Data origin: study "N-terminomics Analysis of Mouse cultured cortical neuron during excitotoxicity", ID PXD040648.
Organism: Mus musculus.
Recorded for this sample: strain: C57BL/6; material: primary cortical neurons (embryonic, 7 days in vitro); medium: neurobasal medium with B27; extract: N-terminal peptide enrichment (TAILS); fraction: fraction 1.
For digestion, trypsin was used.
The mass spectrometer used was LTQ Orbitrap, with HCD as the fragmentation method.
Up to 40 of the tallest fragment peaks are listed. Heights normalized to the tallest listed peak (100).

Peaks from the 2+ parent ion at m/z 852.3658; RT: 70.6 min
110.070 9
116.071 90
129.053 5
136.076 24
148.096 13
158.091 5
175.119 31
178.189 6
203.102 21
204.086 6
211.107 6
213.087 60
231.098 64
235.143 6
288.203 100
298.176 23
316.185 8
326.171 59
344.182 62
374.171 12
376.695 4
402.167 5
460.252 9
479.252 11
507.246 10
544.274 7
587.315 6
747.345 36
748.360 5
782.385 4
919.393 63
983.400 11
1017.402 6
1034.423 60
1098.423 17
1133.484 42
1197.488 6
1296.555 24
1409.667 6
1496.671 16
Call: (me2)-DSLYVDGDC(cam)TM(ox)DIR
Chance of being right: 90%
Mods: dimethylation on the N-terminus, carbamidomethylation on C9 and oxidation on M11; Theoretical neutral mass: 1702.7178 Da; Error: -0.5 ppm; Bond coverage: 7 of 13; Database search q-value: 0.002; Protein's organism: Mus musculus; Neutral mass: 1702.717 Da; Residues whose order the peaks leave open: D1-S2, G7-D12
Marked peaks:
ion	m/z
y1	175.119
y2	288.203
y8	983.400
y9	1098.423
y10	1197.488
b2	231.098
b3	344.182
b4	507.246
y1-NH3	158.091
y5-CH4SO	587.315
y6-CH4SO	747.345
y8-CH4SO	919.393
y9-CH4SO	1034.423
y10-CH4SO	1133.484
y11-CH4SO	1296.555
y13-CH4SO	1496.671
b2-H2O	213.087
b3-H2O	326.171
a1	116.071
a2	203.102
a3	316.185
a4	479.252
imm. Y	136.076